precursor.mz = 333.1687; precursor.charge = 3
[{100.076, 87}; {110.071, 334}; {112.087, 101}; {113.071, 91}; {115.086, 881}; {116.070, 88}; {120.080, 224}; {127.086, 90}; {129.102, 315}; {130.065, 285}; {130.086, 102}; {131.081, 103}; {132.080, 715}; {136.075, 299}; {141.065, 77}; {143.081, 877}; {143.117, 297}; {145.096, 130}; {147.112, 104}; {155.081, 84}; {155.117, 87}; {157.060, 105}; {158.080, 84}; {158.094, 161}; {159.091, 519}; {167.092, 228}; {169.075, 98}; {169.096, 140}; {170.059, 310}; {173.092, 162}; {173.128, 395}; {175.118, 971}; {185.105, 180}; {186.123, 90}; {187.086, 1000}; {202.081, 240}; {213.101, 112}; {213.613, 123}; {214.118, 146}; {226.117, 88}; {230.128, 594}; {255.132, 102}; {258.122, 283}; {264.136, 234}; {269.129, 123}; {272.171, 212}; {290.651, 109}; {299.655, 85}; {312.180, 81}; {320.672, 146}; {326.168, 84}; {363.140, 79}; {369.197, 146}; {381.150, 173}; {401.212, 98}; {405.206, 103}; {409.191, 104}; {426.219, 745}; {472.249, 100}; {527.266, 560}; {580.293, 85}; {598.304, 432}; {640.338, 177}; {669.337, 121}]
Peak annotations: 175.118: y1, 312.180: y2, 369.197: y3, 426.219: y4, 213.613: y4 2+, 527.266: y5, 264.136: y5 2+, 598.304: y6, 299.655: y6 2+, 669.337: y7, 258.122: b2, 158.094: y1-NH3, 409.191: y4-NH3, 255.132: y5-H2O 2+, 580.293: y6-H2O, 290.651: y6-H2O 2+, 326.168: y7-H2O 2+, 230.128: a2, 214.118: internal-AAA, 110.071: imm. H, 112.087: imm. R-NH3, 159.091: imm. W
Possible sequences:
1) AWAAATGGHR	near certain
Formula: C43H64N16O12
Error: -4.7 ppm
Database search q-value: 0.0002
Observed mass: 996.484 Da

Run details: Cleaved with trypsin. Spectra from Q Exactive HF, fragmentation method HCD.